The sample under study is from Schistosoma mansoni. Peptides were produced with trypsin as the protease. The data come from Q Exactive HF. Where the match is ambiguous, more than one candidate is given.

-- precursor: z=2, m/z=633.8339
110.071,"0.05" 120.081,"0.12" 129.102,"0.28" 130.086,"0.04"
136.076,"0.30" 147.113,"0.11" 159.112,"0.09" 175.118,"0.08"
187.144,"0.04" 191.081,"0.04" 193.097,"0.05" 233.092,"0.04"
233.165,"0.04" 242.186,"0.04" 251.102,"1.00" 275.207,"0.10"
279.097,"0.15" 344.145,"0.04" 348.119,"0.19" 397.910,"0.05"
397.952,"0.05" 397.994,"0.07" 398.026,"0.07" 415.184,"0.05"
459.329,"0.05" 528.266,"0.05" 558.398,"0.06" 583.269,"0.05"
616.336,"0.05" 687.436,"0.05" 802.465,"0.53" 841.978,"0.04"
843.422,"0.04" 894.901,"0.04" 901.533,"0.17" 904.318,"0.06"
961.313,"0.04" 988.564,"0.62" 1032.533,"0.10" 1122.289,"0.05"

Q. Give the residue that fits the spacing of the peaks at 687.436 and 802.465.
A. They sit 115.029 apart, and that matches aspartate (D) (residue mass 115.027).

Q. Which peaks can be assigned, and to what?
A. 129.102 y1-H2O, 130.086 y1-NH3, 136.076 immonium Y, 147.113 y1, 242.186 internal LK, 251.102 a2, 275.207 y2, 279.097 b2, 344.145 internal VDE, 348.119 b3-H2O, 415.184 internal DEVA, 459.329 y4, 558.398 y5, 687.436 y6, 802.465 y7, 901.533 y8, 988.564 y9

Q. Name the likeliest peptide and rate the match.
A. DYSVDEVALKK
Assignment confidence: secure, 99%
Alternatives: none found